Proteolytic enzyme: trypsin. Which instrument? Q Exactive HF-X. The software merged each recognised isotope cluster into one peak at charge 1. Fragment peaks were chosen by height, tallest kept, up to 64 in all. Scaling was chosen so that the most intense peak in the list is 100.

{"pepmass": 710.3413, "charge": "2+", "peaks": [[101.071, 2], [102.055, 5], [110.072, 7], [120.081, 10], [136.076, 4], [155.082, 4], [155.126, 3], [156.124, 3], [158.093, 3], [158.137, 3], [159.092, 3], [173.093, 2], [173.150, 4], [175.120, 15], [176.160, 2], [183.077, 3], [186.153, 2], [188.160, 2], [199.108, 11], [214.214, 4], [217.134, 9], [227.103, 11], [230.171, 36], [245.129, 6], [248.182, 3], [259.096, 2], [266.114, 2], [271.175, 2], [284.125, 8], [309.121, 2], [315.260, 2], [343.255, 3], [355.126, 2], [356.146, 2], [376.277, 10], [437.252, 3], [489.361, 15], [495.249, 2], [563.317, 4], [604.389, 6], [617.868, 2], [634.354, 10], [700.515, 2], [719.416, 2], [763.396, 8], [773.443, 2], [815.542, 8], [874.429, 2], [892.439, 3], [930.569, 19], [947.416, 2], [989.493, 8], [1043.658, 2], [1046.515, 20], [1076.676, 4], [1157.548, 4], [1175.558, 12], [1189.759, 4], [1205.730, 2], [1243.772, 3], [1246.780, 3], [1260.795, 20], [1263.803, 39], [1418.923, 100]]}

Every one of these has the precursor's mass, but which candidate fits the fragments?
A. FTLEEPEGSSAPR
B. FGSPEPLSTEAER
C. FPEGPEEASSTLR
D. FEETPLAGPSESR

Choose C, FPEGPEEASSTLR. Matches (b and y ions) = 1 for A, 1 for B, 10 for C and 1 for D.

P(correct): 0.99
Interpreted peaks:
102.055 → imm(E)
120.081 → imm(F)
158.093 → y1-NH3
175.120 → y1
217.134 → a2
245.129 → b2
266.114 → PEG-H2O internal
271.175 → y2-NH3
284.125 → PEG internal
356.146 → PEE internal
495.249 → y9 2+
563.317 → y5
634.354 → y6
763.396 → y7
874.429 → y8-H2O
892.439 → y8
989.493 → y9
1046.515 → y10
1157.548 → y11-H2O
1175.558 → y11